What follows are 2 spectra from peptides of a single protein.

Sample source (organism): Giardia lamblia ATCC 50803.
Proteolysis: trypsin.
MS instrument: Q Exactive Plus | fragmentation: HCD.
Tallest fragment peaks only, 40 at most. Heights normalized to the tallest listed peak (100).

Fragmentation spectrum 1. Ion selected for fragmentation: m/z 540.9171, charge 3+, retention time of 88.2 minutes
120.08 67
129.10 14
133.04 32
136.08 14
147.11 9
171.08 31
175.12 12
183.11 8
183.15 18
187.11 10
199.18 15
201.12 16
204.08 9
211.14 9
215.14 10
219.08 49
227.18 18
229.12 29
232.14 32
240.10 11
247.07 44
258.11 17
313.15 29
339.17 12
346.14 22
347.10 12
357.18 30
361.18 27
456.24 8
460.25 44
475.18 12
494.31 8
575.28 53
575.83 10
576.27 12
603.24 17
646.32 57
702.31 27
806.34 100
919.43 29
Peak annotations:
175.12	y1
232.14	y2
361.18	y3
460.25	y4
575.28	y5
646.32	y6
806.34	y7
919.43	y8
247.07	b2
346.14	b3
475.18	b4
603.24	b5
702.31	b6
219.08	a2
201.12	int(VE-28)
229.12	int(VE)
240.10	int(EQ-18)
258.11	int(EQ)
347.10	int(C[+57.0215]AD)
357.18	int(VEQ)
456.24	int(VEQV)
133.04	C(cam) immonium
Putative IDs:
1) DMVEQVIC[+57.0215]ADVEGR | 0.99

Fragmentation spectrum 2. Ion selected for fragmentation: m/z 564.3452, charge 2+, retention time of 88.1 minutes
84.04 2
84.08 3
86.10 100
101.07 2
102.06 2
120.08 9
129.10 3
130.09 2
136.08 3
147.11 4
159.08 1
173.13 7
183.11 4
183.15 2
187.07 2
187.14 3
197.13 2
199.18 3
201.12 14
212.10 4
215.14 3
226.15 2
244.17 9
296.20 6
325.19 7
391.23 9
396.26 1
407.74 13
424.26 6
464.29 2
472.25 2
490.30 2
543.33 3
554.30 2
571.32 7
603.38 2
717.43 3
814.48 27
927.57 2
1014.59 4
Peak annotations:
147.11	y1
244.17	y2
391.23	y3
490.30	y4
603.38	y5
717.43	y6
814.48	y7
407.74	y7^2
927.57	y8
464.29	y8^2
1014.59	y9
201.12	b2
129.10	y1-18
130.09	y1-17
226.15	y2-18
183.11	b2-18
296.20	b3-18
173.13	a2
212.10	int(PN)
325.19	int(IPN)
424.26	int(PNLV)
571.32	int(PNLVF)
84.08	K-17 immonium
86.10	L/I immonium
120.08	F immonium
Putative IDs:
1) ISIPNLVFPK | 0.99

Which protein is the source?
Alcohol dehydrogenase 3 (GL50803_0013350, A0A644F722, Giardia intestinalis).

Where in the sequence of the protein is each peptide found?
ISIPNLVFPK (161-170), DMVEQVICADVEGR (336-349).

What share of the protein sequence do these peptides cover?
6%, that is 24 of 406 residues.